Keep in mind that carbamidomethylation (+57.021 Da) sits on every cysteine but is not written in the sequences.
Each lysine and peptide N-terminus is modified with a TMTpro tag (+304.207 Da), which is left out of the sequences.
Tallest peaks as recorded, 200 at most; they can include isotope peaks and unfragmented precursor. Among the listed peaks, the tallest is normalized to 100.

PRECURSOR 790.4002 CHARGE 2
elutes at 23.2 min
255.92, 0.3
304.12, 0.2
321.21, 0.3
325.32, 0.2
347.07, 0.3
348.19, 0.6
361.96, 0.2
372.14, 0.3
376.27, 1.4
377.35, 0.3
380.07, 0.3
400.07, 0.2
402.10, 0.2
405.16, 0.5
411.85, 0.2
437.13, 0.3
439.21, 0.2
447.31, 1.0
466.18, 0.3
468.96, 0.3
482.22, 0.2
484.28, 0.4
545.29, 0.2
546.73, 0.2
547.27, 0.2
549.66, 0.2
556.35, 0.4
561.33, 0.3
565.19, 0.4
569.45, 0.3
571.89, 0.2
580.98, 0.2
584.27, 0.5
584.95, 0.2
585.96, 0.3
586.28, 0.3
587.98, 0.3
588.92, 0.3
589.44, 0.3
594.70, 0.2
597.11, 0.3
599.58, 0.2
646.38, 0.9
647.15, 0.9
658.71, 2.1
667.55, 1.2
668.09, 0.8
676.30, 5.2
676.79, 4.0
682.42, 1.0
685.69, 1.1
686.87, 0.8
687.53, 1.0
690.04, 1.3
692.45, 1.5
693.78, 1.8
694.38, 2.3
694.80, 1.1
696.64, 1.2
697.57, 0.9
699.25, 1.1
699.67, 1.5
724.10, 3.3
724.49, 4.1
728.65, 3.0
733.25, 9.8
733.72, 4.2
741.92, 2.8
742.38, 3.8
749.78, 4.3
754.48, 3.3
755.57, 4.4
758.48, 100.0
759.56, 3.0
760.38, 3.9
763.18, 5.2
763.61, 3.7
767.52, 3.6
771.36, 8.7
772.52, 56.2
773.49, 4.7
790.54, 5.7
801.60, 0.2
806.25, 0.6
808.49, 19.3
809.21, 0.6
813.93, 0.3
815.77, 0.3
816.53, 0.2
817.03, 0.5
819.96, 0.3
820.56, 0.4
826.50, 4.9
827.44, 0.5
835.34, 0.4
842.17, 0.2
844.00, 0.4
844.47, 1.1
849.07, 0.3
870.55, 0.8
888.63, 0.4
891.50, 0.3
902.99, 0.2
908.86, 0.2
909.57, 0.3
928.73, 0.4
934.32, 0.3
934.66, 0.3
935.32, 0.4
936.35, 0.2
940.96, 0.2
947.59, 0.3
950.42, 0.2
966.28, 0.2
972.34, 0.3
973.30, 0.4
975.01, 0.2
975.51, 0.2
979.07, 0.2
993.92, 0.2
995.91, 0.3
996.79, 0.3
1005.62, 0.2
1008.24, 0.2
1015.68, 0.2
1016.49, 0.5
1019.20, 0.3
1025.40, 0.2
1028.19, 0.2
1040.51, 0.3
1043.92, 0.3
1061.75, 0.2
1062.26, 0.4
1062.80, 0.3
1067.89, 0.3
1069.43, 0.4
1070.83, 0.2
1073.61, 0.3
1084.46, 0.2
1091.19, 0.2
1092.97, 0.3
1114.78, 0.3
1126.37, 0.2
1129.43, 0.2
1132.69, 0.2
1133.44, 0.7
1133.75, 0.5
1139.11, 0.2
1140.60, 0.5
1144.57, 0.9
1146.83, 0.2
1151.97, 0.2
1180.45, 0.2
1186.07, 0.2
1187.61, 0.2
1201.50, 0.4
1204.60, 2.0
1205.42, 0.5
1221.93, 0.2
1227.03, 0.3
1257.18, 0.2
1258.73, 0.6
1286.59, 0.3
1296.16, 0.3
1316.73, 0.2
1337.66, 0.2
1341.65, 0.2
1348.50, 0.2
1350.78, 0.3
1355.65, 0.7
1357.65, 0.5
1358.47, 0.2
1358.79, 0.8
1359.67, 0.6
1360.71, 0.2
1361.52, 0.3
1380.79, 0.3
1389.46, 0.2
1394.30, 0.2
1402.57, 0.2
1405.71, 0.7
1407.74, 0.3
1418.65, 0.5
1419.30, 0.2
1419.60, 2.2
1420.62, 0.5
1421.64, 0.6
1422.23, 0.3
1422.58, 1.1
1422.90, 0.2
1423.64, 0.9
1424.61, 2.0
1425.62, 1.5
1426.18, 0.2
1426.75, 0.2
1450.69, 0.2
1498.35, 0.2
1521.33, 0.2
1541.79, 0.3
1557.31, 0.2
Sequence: AAAQNQQQGGM(ox)R
Assignment confidence: 90%
Mods: oxidation on M11
Error: +0.1 ppm
Intensity explained: 2%
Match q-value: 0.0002
Observed mass: 1578.786 Da
Order not fixed by the main ion series: A1-N5, Q6-R12
Fragment assignments:
| m/z | ion |
|---|---|
| 742.38 | b5-18 |
| 760.38 | b5 |

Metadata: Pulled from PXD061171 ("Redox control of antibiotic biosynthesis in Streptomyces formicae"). The origin of the sample is Streptomyces formicae. The sample: material: whole-cell biomass; medium: SFM agar; time: 5 days growth. Cleavage enzyme: trypsin. Tandem mass spectra were obtained on Orbitrap Eclipse by means of CID fragmentation. Expect fragment mass errors of up to 0.5 m/z.